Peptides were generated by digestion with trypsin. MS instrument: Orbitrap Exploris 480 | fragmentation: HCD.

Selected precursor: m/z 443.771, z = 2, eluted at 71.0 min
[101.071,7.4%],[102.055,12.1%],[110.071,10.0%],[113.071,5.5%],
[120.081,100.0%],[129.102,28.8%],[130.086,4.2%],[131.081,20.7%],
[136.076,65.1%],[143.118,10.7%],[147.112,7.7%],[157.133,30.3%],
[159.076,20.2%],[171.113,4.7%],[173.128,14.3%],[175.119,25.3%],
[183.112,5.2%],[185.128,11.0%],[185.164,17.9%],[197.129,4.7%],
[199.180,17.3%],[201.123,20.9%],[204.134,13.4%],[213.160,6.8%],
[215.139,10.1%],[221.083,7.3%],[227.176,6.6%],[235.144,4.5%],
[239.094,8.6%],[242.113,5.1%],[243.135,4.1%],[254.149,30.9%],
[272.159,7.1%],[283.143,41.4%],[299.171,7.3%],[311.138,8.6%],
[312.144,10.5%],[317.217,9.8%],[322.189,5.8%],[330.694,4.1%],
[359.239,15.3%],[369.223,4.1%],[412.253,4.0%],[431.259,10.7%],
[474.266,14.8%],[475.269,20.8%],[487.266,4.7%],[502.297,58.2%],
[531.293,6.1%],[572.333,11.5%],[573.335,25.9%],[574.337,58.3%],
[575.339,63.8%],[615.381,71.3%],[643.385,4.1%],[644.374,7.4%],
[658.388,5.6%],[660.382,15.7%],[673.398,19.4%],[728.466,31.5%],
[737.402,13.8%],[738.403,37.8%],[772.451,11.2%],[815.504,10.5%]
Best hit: ASLLANLGK [99%]
Chemical formula: C39H71N11O12
Monoisotopic mass: 885.5284 Da
Matched intensity: 28%
Measured neutral mass: 885.527 Da
Order not fixed by the main ion series: A1-S2
Marked peaks: 147.112 -> y(1), 204.134 -> y(2), 317.217 -> y(3), 431.259 -> y(4), 502.297 -> y(5), 615.381 -> y(6), 728.466 -> y(7), 159.076 -> b(2), 272.159 -> b(3), 129.102 -> y(1)-H2O, 130.086 -> y(1)-NH3, 254.149 -> b(3)-H2O, 131.081 -> a(2), 299.171 -> int LAN, 412.253 -> int LLAN